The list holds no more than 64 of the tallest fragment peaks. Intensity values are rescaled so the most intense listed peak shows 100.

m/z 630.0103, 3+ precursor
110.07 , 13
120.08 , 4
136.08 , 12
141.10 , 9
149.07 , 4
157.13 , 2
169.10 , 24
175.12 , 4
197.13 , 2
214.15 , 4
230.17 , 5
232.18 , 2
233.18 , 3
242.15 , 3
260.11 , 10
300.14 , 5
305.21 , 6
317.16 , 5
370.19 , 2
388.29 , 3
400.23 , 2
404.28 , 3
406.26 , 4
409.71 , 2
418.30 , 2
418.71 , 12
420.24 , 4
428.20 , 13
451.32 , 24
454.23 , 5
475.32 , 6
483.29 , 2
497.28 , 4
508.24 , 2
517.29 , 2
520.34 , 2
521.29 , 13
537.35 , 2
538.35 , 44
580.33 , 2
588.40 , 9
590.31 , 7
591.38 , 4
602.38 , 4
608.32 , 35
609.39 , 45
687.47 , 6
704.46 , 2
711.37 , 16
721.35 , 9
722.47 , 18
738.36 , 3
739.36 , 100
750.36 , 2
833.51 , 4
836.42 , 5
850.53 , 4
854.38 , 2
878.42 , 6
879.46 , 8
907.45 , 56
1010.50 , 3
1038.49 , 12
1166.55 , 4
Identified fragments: 141.10 -> int(PA-CO), 169.10 -> int(PA), 214.15 -> int(QL-CO), 242.15 -> int(QL), 260.11 -> int(MQ), 300.14 -> int(MPA), 305.21 -> cleaved tag, 406.26 -> b1, 428.20 -> int(PAMQ), 451.32 -> y1, 520.34 -> y2-H2O, 521.29 -> b2, 538.35 -> y2, 580.33 -> a3, 590.31 -> b3-H2O, 591.38 -> y3-H2O, 608.32 -> b3, 609.39 -> y3, 704.46 -> y4-H2O, 711.37 -> a4, 721.35 -> b4-H2O, 722.47 -> y4, 739.36 -> b4, 833.51 -> y5-NH3, 836.42 -> b5, 850.53 -> y5, 879.46 -> a6, 907.45 -> b6, 1010.50 -> a7, 1038.49 -> b7, 1166.55 -> b8
Proposed peptide: (+304.21)-TDSMPAMQLASK(+304.21)
Confidence: confident
Mods: a TMTpro tag on the N-terminus and a TMTpro tag on K12; Elemental formula: C68[13C]14H140N16[15N]4O25S2; Backbone bonds with an ion: 11 of 11; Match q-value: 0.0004; Protein match: Probable JmjC domain-containing histone demethylation protein 2C (JMJD1C, Q15652)

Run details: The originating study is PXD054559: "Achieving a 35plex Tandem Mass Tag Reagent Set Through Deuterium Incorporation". Taxonomy: Homo sapiens. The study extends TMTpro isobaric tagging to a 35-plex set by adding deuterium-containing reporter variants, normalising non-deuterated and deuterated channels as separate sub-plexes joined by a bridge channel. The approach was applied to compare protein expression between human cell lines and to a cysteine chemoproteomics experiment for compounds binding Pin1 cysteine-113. Sample details: material: cells. Proteins were proteolysed with trypsin. Note that fragmentation was by HCD.